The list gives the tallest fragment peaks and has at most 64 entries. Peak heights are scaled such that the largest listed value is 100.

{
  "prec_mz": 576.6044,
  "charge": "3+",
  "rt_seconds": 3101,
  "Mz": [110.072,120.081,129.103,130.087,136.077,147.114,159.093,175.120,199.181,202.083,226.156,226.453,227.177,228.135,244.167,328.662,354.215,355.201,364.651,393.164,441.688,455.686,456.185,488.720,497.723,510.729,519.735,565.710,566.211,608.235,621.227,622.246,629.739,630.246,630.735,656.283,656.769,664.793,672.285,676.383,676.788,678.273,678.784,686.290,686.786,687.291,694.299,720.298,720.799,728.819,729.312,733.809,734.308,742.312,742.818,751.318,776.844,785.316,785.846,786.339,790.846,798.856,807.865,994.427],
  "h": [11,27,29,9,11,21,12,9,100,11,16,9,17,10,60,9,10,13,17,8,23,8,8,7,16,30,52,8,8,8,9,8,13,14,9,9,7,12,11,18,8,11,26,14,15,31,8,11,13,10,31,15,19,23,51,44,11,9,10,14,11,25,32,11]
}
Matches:
#1 LLNSFDGPPTFEQPK and a calcium ion in place of two protons (+37.947 Da), position not fixed by the fragments, probability 40%
#2 other, probability 60%
Observed mass: 1726.791 Da
Peak identities: immonium F 120.081 | y1-H2O 129.103 | y1-NH3 130.087 | y1 147.114 | a2 199.181 | y2-H2O 226.156 | b2 227.177 | y2 244.167 | y3-H2O 354.215 | y3-NH3 355.201 | y12(2+) 694.299 | y13-H2O(2+) 742.312 | y13(2+) 751.318 | b7 785.316 | y14-H2O(2+) 798.856 | y14(2+) 807.865

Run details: Digestion of the proteins employed trypsin. Precursor fragmentation: HCD.